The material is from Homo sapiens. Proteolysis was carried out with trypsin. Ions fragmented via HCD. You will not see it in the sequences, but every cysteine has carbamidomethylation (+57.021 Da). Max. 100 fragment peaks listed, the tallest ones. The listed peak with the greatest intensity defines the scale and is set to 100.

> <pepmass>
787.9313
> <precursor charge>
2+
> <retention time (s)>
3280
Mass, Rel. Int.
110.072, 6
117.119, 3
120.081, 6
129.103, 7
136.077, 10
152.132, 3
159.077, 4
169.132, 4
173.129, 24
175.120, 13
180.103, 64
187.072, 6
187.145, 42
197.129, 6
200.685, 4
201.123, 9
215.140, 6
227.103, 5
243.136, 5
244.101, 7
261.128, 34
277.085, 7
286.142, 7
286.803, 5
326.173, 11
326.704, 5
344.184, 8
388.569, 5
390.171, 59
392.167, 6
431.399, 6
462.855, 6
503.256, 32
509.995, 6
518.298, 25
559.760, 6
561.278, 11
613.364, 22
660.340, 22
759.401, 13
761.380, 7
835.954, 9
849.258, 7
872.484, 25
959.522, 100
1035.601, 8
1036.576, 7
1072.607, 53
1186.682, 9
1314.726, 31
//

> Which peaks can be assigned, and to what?
y1 +R 175.120
y5 660.340
y6 +V 759.401
y7 +L 872.484
y8 +S 959.522
y9 +I 1072.607
y11 +EL 1314.726
b2 +LM[+15.9949] 261.128
b3 +E 390.171
b4 +L 503.256
b2-CH4SO 197.129
b3-CH4SO 326.173
internal-IS-CO 173.129
internal-IS 201.123
internal-EL-CO 215.140
internal-EL 243.136
internal-M[+15.9949]E 277.085

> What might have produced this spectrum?
1. LM[+15.9949]ELISLVQEVER	99%

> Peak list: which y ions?
y1, y5, y6, y7, y8, y9 and y11.

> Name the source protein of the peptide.
E3 ubiquitin-protein ligase TRIM37 (TRIM37, O94972), residues 154 to 166.